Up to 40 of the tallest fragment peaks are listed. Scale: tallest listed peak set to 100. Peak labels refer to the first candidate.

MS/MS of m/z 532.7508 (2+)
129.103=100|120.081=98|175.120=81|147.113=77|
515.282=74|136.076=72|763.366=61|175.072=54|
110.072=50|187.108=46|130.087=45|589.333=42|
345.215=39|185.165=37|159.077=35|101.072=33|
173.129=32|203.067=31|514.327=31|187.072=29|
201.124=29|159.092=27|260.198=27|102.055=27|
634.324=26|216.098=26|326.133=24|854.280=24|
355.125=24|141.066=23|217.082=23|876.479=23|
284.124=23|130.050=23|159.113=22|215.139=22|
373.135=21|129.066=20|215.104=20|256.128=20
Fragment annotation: y1 +K (147.113), y2 +L (260.198), y5 +ENM (634.324), y6 +E (763.366), b2 +DS (203.067), y1-H2O (129.103), y1-NH3 (130.087), b3-H2O (284.124), a2 (175.072), internal-EEN-H2O (355.125), internal-EEN (373.135), imm. E (102.055)
Likeliest peptide: DSVEENMLK
Chance of being right: 0.99
Share of listed intensity explained: 33%
Cleavages seen: 5 of 8
Source protein: Helicase-like transcription factor (HLTF, Q14527)
Location: 964-972
Protein's organism: Homo sapiens
Residues whose order the peaks leave open: D1-S2, E5-M7

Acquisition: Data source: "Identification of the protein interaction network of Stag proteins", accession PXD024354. Biological source: Homo sapiens. Experimental condition: strain: HCT116 RAD21-mAID-mClover OsTIR1; material: chromatin-bound protein immunoprecipitate. enzyme=trypsin. MS instrument: Q Exactive. These are deconvoluted peaks, so an ion of higher charge, the precursor included, can appear at its 1+ m/z.